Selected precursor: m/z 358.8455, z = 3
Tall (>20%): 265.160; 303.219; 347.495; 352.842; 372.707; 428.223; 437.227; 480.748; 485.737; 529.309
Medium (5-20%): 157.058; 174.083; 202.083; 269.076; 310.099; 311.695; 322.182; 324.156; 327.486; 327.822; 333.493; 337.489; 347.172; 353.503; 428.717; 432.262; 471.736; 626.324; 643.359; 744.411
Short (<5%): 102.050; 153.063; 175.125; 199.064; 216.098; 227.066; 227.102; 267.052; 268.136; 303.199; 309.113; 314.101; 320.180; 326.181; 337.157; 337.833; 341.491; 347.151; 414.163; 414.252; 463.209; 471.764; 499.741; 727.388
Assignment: NSETNPEKR - 99%
PTMs: none
Molecular formula: C42H71N15O18
Explained intensity: 68%
Cleavages seen: 7 of 8
Source protein: Chlorophyll a-b binding protein CP29 (Lhcb4, Q93WD2)
Protein positions: 203-211
Organism: Chlamydomonas reinhardtii
Precursor neutral mass: 1073.515 Da
Peak labels: 202.08 is b2, 216.10 is int. TN, 265.16 is y4++, 303.22 is y2, 314.10 is b3-NH3, 322.18 is y5++, 352.84 is parent-H2O+++, 372.71 is y6++, 414.16 is b4-H2O, 414.25 is y3-H2O, 428.22 is y7-H2O++, 428.72 is y7-NH3++, 432.26 is y3, 437.23 is y7++, 471.74 is y8-H2O++, 480.75 is y8++, 529.31 is y4, 626.32 is y5-NH3, 643.36 is y5, 727.39 is y6-NH3, 744.41 is y6

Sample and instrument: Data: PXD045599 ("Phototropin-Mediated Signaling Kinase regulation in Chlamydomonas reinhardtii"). The sample material stems from Chlamydomonas reinhardtii. Digested with trypsin. MS/MS acquired on TripleTOF 5600.